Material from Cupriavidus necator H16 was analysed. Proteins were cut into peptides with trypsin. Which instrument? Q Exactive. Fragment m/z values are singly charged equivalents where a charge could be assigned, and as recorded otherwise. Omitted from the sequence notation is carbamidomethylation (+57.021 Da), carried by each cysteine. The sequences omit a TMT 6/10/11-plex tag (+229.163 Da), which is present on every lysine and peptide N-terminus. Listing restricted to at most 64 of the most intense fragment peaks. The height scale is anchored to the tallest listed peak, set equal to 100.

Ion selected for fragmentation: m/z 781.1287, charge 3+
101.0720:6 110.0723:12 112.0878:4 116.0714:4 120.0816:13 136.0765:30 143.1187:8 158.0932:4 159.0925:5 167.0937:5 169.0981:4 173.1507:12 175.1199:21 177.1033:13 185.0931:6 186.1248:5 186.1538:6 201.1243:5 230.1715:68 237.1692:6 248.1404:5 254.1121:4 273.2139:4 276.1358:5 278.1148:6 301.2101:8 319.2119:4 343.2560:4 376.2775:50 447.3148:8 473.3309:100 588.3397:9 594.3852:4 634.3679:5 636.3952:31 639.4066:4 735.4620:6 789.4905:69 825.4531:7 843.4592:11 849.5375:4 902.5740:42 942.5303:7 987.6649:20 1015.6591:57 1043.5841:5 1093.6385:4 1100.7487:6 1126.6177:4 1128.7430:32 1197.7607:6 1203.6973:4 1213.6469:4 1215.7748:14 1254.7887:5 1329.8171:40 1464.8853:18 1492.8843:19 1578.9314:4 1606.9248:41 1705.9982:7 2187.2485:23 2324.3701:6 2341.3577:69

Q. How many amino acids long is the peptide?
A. Its length is 15 residues.

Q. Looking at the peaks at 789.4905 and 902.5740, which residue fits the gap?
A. The two peaks differ by 113.0835; this matches leucine or isoleucine (L/I), residue mass 113.0841.

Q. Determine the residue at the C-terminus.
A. Residue: lysine (K).

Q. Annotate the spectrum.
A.
136.0765 Y immonium
201.1243 internal IS
230.1715 whole tag
237.1692 y_2++
278.1148 internal YN
376.2775 y_1
473.3309 y_2
636.3952 y_3
735.4620 y_4
789.4905 b_3
902.5740 b_4
987.6649 a_5
1015.6591 b_5
1100.7487 a_6
1126.6177 y_8
1128.7430 b_6
1197.7607 b_7-H2O
1213.6469 y_9
1215.7748 b_7
1254.7887 b_8-H2O
1329.8171 b_9
1464.8853 a_10
1492.8843 b_10
1578.9314 a_11
1606.9248 b_11
1705.9982 b_12

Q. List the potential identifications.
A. SKDLIISGGYNVYPK [confident]

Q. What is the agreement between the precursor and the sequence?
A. Taking 781.1293 as the calculated m/z, the error equals -0.8 ppm.

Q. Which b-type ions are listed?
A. b3, b4, b5, b6, b7, b9, b10, b11 and b12.

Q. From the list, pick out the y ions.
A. y1, y2, y3, y4, y8 and y9.

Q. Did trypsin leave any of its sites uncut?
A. 1 missed: after K2.